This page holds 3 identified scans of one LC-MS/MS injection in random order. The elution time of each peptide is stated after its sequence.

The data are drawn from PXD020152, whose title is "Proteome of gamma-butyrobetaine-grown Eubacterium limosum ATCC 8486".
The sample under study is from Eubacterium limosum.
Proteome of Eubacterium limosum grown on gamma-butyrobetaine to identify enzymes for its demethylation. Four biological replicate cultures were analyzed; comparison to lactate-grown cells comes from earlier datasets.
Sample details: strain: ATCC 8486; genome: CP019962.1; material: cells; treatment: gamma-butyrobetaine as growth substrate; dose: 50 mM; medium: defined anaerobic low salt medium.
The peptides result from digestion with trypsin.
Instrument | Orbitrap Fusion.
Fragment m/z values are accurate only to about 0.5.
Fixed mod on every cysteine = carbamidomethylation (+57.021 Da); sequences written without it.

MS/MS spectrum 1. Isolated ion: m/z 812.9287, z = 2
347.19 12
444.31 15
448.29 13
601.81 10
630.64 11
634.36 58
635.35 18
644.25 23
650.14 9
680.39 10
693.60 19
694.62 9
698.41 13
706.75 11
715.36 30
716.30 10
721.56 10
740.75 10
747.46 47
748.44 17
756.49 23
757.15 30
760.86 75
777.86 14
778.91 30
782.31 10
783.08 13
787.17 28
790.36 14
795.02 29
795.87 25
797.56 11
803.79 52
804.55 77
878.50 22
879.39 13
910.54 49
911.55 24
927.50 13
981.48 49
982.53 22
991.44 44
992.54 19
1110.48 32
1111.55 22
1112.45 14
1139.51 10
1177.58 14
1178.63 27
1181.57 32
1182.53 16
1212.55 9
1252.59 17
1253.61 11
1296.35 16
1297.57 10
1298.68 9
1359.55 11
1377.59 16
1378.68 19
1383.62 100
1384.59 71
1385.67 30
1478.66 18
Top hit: LKSDAEAYLGETVTK (confidence 0.99)
Fragment matches: y13 (1383.62); y13 isotope (1384.59); y6 (634.36); precursor-H2O^2 (803.79); y9 (981.48); y8 (910.54); y7 (747.46); b9 (991.44); y11 (1181.57); y10 (1110.48); b7 (715.36); y8 isotope (911.55); b6 (644.25); y14^2 (756.49); y10 isotope (1111.55); y9 isotope (982.53); b8 (878.50); b9 isotope (992.54); b14 (1478.66); y6 isotope (635.35); y7 isotope (748.44); y11 isotope (1182.53); b13 (1377.59); b4 (444.31); b11 (1177.58); b8 isotope (879.39); y4 (448.29); y3 (347.19); b13-H2O (1359.55); b7 isotope (716.30)
RT: 26.4 min

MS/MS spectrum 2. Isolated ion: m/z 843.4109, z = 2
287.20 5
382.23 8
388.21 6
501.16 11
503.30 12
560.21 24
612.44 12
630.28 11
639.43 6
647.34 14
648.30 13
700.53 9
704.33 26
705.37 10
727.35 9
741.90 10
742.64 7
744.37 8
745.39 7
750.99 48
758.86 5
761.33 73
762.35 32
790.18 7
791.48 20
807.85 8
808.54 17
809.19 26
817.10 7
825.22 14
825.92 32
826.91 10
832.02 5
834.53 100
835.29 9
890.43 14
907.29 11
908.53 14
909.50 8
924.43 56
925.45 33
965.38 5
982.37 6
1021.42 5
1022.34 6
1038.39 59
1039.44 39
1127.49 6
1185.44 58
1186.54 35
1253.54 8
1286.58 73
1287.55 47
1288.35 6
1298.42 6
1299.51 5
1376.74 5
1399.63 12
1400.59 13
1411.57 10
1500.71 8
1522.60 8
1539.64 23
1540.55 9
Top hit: GQTLTFNYGGSGDLQK (confidence 0.99)
Fragment matches: precursor-H2O^2 (834.53); y12 (1286.58); y8 (761.33); y10 (1038.39); y11 (1185.44); y9 (924.43); y14^2 (750.99); y12 isotope (1287.55); y11 isotope (1186.54); y7 (704.33); y5 (560.21); b15 (1539.64); y6 (647.34); y13 isotope (1400.59); b6 (648.30); y4 (503.30); y13 (1399.63); b5 (501.16); y9-NH3 or b8-H2O (907.29); b6-H2O or y6-NH3 (630.28); b14 (1411.57); y14-H2O^2 (741.90); y7 isotope (705.37); y13^2 (700.53); b15 isotope (1540.55); b7-H2O or y8-NH3 (744.37); y14 (1500.71); b4-H2O (382.23); b15-NH3 (1522.60); y3 (388.21); b13 (1298.42); b10-NH3 (1022.34); b9 (982.37); b9-NH3 (965.38); b3 (287.20); b13 isotope (1299.51)
RT: 28.7 min

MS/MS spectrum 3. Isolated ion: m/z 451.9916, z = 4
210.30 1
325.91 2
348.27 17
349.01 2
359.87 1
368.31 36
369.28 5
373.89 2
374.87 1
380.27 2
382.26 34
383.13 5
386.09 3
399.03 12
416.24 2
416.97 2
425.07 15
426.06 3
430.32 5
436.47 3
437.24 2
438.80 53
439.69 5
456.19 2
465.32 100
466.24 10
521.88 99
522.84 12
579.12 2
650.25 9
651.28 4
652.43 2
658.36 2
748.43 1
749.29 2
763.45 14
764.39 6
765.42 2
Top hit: KPM(ox)YNILGITPHNYK (confidence 0.99)
Fragment matches: y8^2 (465.32); y9^2 (521.88); b7^2 (438.80); b6^2 (382.26); y9^3 (348.27); b6 (763.45); b5 (650.25); b6 isotope (764.39); b5 isotope (651.28); y10^3 (386.09); b5^2 (325.91)
RT: 27.2 min